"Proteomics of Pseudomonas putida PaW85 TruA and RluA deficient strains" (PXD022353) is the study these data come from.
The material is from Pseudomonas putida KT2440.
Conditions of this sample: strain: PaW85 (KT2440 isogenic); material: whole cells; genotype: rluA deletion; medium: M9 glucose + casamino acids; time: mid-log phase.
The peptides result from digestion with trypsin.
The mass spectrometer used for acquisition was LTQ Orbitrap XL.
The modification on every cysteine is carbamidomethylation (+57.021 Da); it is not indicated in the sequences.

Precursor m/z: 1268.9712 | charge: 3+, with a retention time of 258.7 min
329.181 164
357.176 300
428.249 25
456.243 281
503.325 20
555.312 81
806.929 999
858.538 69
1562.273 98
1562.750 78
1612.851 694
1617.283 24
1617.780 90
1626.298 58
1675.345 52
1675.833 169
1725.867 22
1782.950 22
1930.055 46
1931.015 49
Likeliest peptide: AADVVVQCLENEGVEYVFGIPGEENLDLLESLRK (confidence 60%)
Precursor neutral mass: 3803.892 Da
Peaks accounted for: 329.181 [a4] | 357.176 [b4] | 428.249 [a5] | 456.243 [b5] | 503.325 [y4] | 555.312 [b6] | 806.929 [y14++] | 858.538 [y7] | 1612.851 [y14] | 1617.283 [y28-NH3++] | 1782.950 [y16]